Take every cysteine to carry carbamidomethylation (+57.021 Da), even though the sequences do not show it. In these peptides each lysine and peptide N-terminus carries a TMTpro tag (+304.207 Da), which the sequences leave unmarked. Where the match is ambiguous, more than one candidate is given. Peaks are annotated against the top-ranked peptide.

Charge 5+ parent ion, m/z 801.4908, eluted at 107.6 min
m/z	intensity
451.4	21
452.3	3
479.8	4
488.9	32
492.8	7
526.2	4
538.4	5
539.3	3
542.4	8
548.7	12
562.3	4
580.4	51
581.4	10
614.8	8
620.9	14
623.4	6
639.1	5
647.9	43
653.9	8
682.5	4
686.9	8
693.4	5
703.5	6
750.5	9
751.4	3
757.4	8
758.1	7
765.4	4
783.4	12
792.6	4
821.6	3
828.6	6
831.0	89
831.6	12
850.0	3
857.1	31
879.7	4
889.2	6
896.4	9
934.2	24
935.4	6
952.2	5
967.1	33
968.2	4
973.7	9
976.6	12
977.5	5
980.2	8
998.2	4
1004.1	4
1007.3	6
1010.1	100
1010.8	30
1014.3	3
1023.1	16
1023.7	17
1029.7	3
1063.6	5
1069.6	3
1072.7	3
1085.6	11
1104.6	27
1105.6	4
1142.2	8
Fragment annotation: 451.4: y(1), 580.4: y(2), 693.4: y(3), 750.5: y(4), 976.6: y(6), 488.9: y(6)(2+), 757.4: y(11)(2+), 973.7: y(12)(2+), 1023.1: y(13)(2+), 1072.7: y(14)(2+), 703.5: b(4), 542.4: b(8)(2+), 980.2: b(13)(2+), 1029.7: b(14)(2+), 831.0: b(15)(3+), 896.4: b(17)(3+), 934.2: b(18)(3+), 967.1: b(19)(3+), 1010.1: b(20)(3+), 1085.6: b(22)(3+), 1104.6: b(23)(3+), 562.3: y(2)-H2O, 452.3: y(1) M+1, 581.4: y(2) M+1, 751.4: y(4) M+1, 977.5: y(6) M+1
Putative peptide: VAEVPALVQKDTVVKPVIVEPEGIEK
Confidence: 0.99
Other candidates: none found
Mods: only the fixed ones
Theoretical neutral mass: 4002.4127 Da
Mass error: +1.2 ppm
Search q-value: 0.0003
Neutral mass: 4002.418 Da
Residues whose order the peaks leave open: V1-V4, P5-V8, Q9-T12, P16-V17, P21-E22

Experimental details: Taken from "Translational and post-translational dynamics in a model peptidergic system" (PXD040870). Organism(s): Rattus norvegicus. The sample: strain: Sprague Dawley; material: supraoptic nucleus (neuronal cell bodies); group: treatments mixed within TMT plex: control and 48 h water deprivation; fraction: 12. Proteins were proteolysed with trypsin. Precursors were fragmented using CID; instrument: Orbitrap Fusion Lumos. The fragment scans are low resolution (about ±0.5 m/z).